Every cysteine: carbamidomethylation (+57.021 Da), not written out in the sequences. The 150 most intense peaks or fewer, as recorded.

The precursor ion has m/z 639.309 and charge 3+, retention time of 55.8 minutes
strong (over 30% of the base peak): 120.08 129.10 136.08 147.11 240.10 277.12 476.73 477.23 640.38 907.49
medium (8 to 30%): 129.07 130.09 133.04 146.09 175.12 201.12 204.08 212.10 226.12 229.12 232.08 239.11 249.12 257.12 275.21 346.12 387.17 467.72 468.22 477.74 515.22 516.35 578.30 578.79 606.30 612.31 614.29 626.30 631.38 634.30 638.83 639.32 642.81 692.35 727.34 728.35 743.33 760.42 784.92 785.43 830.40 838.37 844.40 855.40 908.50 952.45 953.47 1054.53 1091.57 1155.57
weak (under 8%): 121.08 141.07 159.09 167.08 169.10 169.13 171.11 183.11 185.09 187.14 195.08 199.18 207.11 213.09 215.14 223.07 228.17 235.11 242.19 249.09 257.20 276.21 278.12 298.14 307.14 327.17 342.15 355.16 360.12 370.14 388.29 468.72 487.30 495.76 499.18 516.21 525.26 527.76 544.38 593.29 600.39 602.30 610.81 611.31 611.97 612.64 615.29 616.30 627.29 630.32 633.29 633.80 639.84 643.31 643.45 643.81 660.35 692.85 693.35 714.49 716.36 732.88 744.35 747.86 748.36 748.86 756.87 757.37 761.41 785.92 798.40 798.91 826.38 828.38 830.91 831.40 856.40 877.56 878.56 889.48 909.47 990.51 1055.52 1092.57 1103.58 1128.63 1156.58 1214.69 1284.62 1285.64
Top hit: QQFEVETM[Oxidation]FEDQIKK
Est. probability: 99%
Competing matches: none
Molecular formula: C84H130N20O29S
Matched intensity: 42%
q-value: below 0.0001
Observed mass: 1914.905 Da
Order not shown by the fragments: none
Labelled peaks:
120.08,Imm-F
129.10,y_1-H2O
147.11,y_1
907.49,y_7
240.10,b_2-NH3
275.21,y_2
760.42,y_6
130.09,y_1-NH3
908.50,y_7 iso1
631.38,y_5
578.30,y_9 2+
614.29,b_5-H2O
743.33,b_6-H2O
515.22,b_4-H2O
642.81,y_10 2+
634.30,y_10-NH3 2+
578.79,y_9 2+ iso1
692.35,y_11 2+
239.11,b_2-H2O
1155.57,y_9
387.17,b_3-NH3
1091.57,y_9-CH4SO
516.35,y_4
257.12,b_2
844.40,b_7-H2O
830.40,y_13 2+
1054.53,y_8
692.85,y_11 2+ iso1
610.81,y_10-CH4SO 2+
660.35,y_11-CH4SO 2+
516.21,b_4-NH3
748.36,y_12-NH3 2+
121.08,Imm-F iso1
615.29,b_5-H2O iso1
633.80,y_10-H2O 2+
1156.58,y_9 iso1
830.91,y_13 2+ iso1
611.31,y_10-CH4SO 2+ iso1
798.40,y_13-CH4SO 2+
693.35,y_11 2+ iso2
527.76,y_8 2+
643.31,y_10 2+ iso1
1284.62,y_10
756.87,y_12 2+
748.86,y_12-NH3 2+ iso1
495.76,y_8-CH4SO 2+
1092.57,y_9-CH4SO iso1
757.37,y_12 2+ iso1
747.86,y_12-H2O 2+
889.48,y_7-H2O
798.91,y_13-CH4SO 2+ iso1
388.29,y_3
276.21,y_2 iso1
616.30,b_5-H2O iso2
257.20,y_2-H2O

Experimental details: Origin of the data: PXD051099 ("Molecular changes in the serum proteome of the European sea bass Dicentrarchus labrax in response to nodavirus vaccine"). The analysed material came from Dicentrarchus labrax. Conditions of this sample: material: blood serum. The proteins underwent trypsin digestion. Instrument for these spectra: Orbitrap Exploris 480.